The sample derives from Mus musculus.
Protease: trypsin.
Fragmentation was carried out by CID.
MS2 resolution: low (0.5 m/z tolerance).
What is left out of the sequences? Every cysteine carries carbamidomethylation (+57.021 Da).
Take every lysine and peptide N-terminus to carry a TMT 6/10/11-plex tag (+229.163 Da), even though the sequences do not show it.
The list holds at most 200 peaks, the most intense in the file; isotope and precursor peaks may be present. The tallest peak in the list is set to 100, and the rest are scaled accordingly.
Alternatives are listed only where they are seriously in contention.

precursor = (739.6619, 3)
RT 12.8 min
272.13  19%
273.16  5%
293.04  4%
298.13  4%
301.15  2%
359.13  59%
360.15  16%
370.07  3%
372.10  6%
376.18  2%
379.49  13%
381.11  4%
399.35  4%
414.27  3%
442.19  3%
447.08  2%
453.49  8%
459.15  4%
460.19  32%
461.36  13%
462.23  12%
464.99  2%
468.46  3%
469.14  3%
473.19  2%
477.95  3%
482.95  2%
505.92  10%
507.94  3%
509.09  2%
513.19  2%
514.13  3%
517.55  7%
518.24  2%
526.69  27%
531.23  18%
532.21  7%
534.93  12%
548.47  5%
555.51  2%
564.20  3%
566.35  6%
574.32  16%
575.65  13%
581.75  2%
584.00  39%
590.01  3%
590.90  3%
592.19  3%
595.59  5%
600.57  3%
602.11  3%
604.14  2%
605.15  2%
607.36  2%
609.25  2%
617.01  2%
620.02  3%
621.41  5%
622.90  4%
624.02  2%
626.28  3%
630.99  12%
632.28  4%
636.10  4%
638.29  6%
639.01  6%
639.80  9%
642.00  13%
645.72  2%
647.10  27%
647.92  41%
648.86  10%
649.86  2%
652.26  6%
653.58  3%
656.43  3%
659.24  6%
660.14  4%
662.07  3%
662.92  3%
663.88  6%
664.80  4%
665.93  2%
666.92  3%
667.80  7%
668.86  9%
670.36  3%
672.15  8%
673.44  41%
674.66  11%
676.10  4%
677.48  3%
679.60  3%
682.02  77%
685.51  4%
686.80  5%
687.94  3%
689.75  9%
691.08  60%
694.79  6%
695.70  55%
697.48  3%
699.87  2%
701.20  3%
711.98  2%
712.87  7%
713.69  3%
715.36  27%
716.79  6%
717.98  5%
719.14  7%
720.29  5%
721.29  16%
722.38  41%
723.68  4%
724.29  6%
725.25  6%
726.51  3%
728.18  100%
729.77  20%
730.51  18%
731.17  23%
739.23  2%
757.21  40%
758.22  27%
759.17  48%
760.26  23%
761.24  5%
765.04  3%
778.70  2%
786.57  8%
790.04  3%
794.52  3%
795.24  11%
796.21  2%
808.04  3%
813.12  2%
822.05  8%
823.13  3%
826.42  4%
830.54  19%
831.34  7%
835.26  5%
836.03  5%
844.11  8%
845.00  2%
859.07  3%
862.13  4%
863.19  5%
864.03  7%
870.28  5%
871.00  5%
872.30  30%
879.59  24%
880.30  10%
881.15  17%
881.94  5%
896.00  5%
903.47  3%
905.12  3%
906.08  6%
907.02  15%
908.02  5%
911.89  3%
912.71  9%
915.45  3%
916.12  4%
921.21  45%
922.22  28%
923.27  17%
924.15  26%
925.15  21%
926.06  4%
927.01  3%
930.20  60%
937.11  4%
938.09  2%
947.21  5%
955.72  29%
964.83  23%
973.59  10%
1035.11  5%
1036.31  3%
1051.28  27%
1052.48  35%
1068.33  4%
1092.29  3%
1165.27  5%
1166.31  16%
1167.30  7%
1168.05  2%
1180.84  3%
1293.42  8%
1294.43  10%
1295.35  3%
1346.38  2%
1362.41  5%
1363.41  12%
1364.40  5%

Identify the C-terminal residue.
R = arginine.

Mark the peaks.
y2 +PR 272.13; y3 +S 359.13; y4 +T 460.19; y5 +A 531.23; y7 +PE 757.21; y8 +S[Phospho] 924.15; y9 +Q 1052.48; y9²⁺ 526.69; y10 +N 1166.31; y10²⁺ 584.00; y12²⁺ +YE 729.77; b2 +AA 372.10; b3 +S 459.15; b5 +DG 630.99; b6 +Q 759.17; b8 +YE 1051.28; b9 +N 1165.27; b10 +Q 1293.42; b10²⁺ 647.10; b15²⁺ 930.20; b16²⁺ +S 973.59; b11-H3PO4²⁺ 682.02; b4 or b9-H2O²⁺ 574.32; b12-H3PO4²⁺ or b11²⁺ 730.51; b14-H3PO4²⁺ or y15-H3PO4²⁺ 830.54; y15²⁺ or b14²⁺ 879.59; y3+i 360.15; y4+i 461.36; y5+i 532.21; b6+i 760.26; y10+i 1167.30

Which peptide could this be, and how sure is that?
1) AASDGQYENQS[Phospho]PEATSPR (very high)

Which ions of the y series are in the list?
y2, y3, y4, y5, y7, y8, y9, y10 and y12.